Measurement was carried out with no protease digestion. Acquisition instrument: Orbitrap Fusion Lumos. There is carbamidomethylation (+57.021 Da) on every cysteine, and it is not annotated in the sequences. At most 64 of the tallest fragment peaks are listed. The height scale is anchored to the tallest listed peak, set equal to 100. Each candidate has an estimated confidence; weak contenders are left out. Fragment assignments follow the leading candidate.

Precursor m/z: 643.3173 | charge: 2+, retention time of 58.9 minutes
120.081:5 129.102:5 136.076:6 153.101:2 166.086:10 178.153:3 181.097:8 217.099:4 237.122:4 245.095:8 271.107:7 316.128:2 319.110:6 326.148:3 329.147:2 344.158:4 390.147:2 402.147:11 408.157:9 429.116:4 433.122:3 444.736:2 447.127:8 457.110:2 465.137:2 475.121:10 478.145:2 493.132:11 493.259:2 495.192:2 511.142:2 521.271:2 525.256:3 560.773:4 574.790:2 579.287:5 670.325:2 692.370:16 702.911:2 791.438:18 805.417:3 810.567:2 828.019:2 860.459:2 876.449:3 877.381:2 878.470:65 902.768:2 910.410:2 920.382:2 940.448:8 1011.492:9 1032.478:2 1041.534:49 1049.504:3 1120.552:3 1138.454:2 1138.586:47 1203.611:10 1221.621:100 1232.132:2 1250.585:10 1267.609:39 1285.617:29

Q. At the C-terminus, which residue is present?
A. Phenylalanine, symbol F.

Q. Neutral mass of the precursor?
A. It comes to 1284.620 Da, via (m/z − 1.00728) × 2.

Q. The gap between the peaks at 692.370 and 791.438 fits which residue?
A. Observed difference: 99.068. Matching residue: valine (V). Residue mass: 99.068.

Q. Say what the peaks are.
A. 166.086 (y1), 237.122 (y2), 579.287 (y5), 692.370 (y6), 791.438 (y7), 878.470 (y8), 1041.534 (y9), 521.271 (y9^2), 1138.586 (y10), 245.095 (b2), 408.157 (b3), 495.192 (b4), 1049.504 (b9), 525.256 (b9^2), 1120.552 (b10), 560.773 (b10^2), 860.459 (y8-H2O), 181.097 (b2-CH4SO), 344.158 (b3-CH4SO), 390.147 (b3-H2O), 1032.478 (b9-NH3), 217.099 (a2), 1285.617 (p), 120.081 (imm(F)), 136.076 (imm(Y))

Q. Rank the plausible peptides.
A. M[Oxidation]PYSVIRGEAF
Confidence in the match: very high, 99%
Could also be: none found

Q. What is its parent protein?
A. Alpha-2-macroglobulin (A2M, P01023, Homo sapiens), residues 798 to 808; the same sequence is also encoded elsewhere (other genes: 1).